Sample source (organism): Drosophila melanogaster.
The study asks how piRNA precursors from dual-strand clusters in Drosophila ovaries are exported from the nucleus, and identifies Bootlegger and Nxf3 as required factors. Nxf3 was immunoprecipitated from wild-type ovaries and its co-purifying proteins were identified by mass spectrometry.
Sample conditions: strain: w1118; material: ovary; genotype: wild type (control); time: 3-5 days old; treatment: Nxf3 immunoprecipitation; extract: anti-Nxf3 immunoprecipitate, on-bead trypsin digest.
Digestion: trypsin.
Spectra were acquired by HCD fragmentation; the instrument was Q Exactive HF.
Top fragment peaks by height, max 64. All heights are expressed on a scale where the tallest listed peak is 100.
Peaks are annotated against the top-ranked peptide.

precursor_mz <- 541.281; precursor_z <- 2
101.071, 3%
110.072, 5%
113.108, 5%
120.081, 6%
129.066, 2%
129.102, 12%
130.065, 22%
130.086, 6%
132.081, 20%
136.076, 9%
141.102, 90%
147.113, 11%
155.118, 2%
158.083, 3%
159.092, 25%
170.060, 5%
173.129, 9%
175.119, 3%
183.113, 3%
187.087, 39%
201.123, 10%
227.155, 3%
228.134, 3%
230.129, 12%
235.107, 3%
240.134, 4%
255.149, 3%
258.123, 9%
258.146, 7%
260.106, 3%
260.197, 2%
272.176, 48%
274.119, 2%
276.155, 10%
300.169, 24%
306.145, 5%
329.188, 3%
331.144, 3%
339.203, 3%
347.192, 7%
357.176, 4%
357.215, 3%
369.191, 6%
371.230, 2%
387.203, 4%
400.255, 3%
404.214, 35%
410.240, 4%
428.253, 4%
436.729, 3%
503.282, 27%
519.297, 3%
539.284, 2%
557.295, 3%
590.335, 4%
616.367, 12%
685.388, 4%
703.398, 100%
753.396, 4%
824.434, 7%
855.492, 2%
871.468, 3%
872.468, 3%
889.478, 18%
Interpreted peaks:
Q immonium: 101.071
y1-H2O: 129.102
y1-NH3: 130.086
Y immonium: 136.076
y1: 147.113
W immonium: 159.092
a2: 230.129
b2: 258.123
y2: 260.197
y3-NH3: 371.230
y4: 519.297
y5: 590.335
y6: 753.396
y7: 824.434
Proposed peptides:
- AWAYAMQLK (high, 98%)
Modifications: none
Elemental formula: C51H76N12O12S
Backbone bonds with an ion: 6 of 8
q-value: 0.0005
Protein: Signal recognition particle subunit SRP68 (Srp68, Q9VSS2)
Taxon: Drosophila melanogaster